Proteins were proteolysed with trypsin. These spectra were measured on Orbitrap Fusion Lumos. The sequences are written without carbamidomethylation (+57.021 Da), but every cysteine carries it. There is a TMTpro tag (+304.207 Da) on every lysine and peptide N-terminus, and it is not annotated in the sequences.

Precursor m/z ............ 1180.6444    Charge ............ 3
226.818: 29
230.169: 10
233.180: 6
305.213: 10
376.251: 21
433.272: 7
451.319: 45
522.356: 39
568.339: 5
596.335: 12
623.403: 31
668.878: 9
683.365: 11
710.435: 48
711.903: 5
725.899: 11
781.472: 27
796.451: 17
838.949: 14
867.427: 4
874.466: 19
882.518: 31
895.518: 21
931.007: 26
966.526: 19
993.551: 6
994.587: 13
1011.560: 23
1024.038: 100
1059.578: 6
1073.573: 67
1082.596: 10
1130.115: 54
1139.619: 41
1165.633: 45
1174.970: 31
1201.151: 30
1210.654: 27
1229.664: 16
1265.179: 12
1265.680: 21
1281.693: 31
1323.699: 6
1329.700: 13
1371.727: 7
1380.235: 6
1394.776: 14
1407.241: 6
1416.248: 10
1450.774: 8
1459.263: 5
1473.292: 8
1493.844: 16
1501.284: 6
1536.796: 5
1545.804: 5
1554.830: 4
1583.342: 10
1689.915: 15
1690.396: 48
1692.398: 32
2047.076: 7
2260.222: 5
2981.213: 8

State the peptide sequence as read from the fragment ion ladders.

Precursor record: m/z 1180.6444 | charge 3+ | neutral mass 3538.911 Da.

Start at 19.018 (water plus a proton) and follow the y series from the C-terminus:
y1 451.319: +432.301 = K(+304.21)
y2 522.356: +71.037 = A
y3 623.403: +101.047 = T
y4 710.435: +87.032 = S
y5 781.472: +71.037 = A
y6 882.518: +101.046 = T
y7 1011.560: +129.042 = E
y8 1082.596: +71.036 = A
y9 1139.619: +57.023 = G
y10 1210.654: +71.035 = A
y11 1281.693: +71.039 = A
y12 1394.776: +113.083 = L/I
y13 1493.844: +99.068 = V
From the last y ion to the intact peptide (MH+): 2046.07 = a stretch that the mass alone does not identify

Series: b; read from: N-terminus; start: a proton (1.007):
b1 376.251: +375.244 = A with the terminal +304.21
b2 433.272: +57.021 = G
b3 596.335: +163.063 = Y
b4 683.365: +87.030 = S
b5 796.451: +113.086 = L/I
b6 895.518: +99.067 = V
b7 994.587: +99.069 = V
b(n) 2047.076: +1052.489 = a stretch that the mass alone does not identify

Result: AGYSLVV<gap 1052.489>VLAAGAETASTAK, incomplete where a mass is shown. L stands for leucine or isoleucine, which have the same mass.

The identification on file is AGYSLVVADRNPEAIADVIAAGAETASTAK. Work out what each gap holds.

1052.489: ADRNPEAIAD, 1052.489 by calculation
Peptide mass: 3538.913 Da (calculated).

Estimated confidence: 99%
Fragment assignments:
305.213	cleaved tag
376.251	b1
433.272	b2
451.319	y1
522.356	y2
568.339	a3
596.335	b3
623.403	y3
668.878	b10++
683.365	b4
710.435	y4
725.899	b11++
781.472	y5
796.451	b5
838.949	b13++
874.466	b14++
882.518	y6
895.518	b6
931.007	b15++
966.526	b16++
993.551	y7-H2O
994.587	b7
1011.560	y7
1024.038	b17++
1073.573	b18++
1082.596	y8
1130.115	b19++
1139.619	y9
1165.633	b20++
1174.970	precursor-NH3+++
1201.151	b21++
1210.654	y10
1229.664	b22++
1265.179	b23++
1265.680	b23++ isotope
1281.693	y11
1329.700	b24++
1380.235	b25++
1394.776	y12
1407.241	b26-NH3++
1459.263	b27++
1493.844	y13
1501.284	b28-NH3++
1536.796	b29-NH3++
1545.804	y28-NH3++
2047.076	b17